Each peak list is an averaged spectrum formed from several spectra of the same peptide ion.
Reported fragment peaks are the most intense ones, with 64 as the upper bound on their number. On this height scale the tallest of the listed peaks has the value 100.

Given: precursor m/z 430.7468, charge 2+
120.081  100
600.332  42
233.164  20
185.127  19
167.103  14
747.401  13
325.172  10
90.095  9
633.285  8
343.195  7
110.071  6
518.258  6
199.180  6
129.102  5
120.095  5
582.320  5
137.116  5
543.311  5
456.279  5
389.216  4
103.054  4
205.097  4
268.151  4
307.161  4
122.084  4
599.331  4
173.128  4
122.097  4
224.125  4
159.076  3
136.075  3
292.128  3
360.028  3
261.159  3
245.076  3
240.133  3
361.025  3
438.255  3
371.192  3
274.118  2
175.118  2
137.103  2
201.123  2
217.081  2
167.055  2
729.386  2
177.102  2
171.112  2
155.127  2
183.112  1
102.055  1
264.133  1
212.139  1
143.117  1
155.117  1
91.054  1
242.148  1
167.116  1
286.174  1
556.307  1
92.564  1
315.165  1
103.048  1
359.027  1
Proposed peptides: {"LFGSIGTR(+10.01)": "99%"}
Molecular formula: C32[13C]6H63N7[15N]4O11; Calculated monoisotopic mass: 859.4791 Da; Matched intensity: 63%; Bonds covered: 7 of 7; Organism: Escherichia coli
Annotated peaks:
F immonium: 120.081
internal IG-CO: 143.117
internal GT: 159.076
y1-H2O: 167.116
internal IG: 171.112
internal SI-CO: 173.128
internal FG-CO: 177.102
internal SI-H2O: 183.112
y1: 185.127
internal SI: 201.123
internal FG: 205.097
a2: 233.164
b2: 261.159
internal FGS-H2O: 274.118
y2: 286.174
internal FGS: 292.128
internal GSIG: 315.165
y3: 343.195
y4: 456.279
y5: 543.311
y6-H2O: 582.320
y6: 600.332
y7-H2O: 729.386
y7: 747.401

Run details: Organism: Escherichia coli. Precursors were fragmented using HCD.